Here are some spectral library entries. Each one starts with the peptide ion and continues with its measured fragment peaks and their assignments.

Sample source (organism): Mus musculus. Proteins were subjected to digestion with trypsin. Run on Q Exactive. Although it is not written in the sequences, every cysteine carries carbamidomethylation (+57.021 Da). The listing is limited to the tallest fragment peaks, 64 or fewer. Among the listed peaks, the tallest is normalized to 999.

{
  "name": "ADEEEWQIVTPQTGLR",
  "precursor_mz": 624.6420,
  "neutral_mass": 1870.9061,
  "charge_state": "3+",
  "mass_to_charge": [130.065, 136.076, 141.066, 149.986, 159.077, 159.092, 170.060, 171.113, 173.128, 175.119, 181.097, 187.071, 201.123, 204.114, 226.118, 228.134, 241.082, 243.014, 255.145, 259.093, 298.118, 315.145, 316.114, 327.191, 336.195, 388.134, 446.272, 472.287, 487.322, 541.302, 555.219, 557.303, 573.337, 574.201, 574.332, 671.383, 713.357, 728.406, 760.279, 772.430, 785.486, 853.488, 871.498, 888.337, 913.476, 932.557, 941.468, 984.588, 1088.533, 1089.535, 1173.627, 1201.620, 1263.670, 1371.452],
  "y": [65, 61, 58, 27, 30, 72, 30, 35, 41, 140, 48, 65, 149, 32, 48, 33, 43, 33, 67, 39, 70, 73, 39, 38, 258, 38, 61, 156, 67, 41, 45, 76, 209, 138, 74, 999, 164, 137, 71, 677, 133, 66, 428, 166, 53, 75, 266, 142, 67, 130, 69, 126, 57, 51],
  "annotation": ["", "", "", "", "a2", "imm(W)", "", "int(GL)", "int(VT-28)", "y1", "", "b2", "int(VT)", "", "int(PQ)", "", "int(EE-18)", "", "", "int(EE)", "", "int(WQ)", "b3", "y6-18^2", "y6^2", "int(EEE)", "y4", "", "", "", "", "y5-17", "", "b5", "y5", "y6", "", "", "b6", "y7", "", "y8-18", "y8", "b7", "", "", "", "y9", "", "", "", "", "", ""]
}
Estimated confidence: very strong, 99%

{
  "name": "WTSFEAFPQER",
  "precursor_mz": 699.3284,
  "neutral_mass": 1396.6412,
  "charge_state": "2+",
  "mass_to_charge": [130.065, 132.081, 136.076, 144.081, 159.091, 170.096, 173.129, 175.119, 193.097, 215.117, 216.113, 226.118, 242.128, 260.139, 271.108, 277.116, 288.133, 293.133, 357.155, 388.195, 512.249, 529.272, 676.340, 747.377, 776.882, 876.424, 1023.491, 1110.521, 1211.567],
  "y": [254, 58, 130, 50, 386, 64, 76, 237, 79, 49, 68, 55, 102, 94, 68, 77, 131, 67, 98, 193, 156, 753, 343, 703, 78, 398, 383, 999, 256],
  "annotation": ["", "", "", "", "imm(W)", "", "", "y1", "", "", "", "int(PQ)", "", "a2", "", "int(FE)", "b2", "", "b3-18", "", "y8^2", "y4", "y5", "y6", "", "y7", "y8", "y9", "y10"]
}
Estimated confidence: very strong, 99%

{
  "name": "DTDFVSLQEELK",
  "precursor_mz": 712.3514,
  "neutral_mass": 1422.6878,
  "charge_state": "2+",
  "mass_to_charge": [136.076, 144.066, 147.113, 189.087, 199.072, 217.082, 230.151, 241.082, 260.197, 312.156, 314.098, 332.109, 364.151, 371.230, 453.235, 479.178, 518.283, 629.312, 759.426, 846.459, 945.527, 958.944, 1092.595, 1207.619],
  "y": [57, 90, 88, 77, 393, 149, 89, 76, 283, 77, 447, 790, 89, 96, 97, 278, 133, 111, 265, 999, 550, 104, 109, 111],
  "annotation": ["", "", "y1", "a2", "b2-18", "b2", "", "", "y2", "", "b3-18", "b3", "int(TDF)", "y3-18", "", "b4", "y4", "y5-17", "y6", "y7", "y8", "", "y9", "y10"]
}
Estimated confidence: very strong, 99%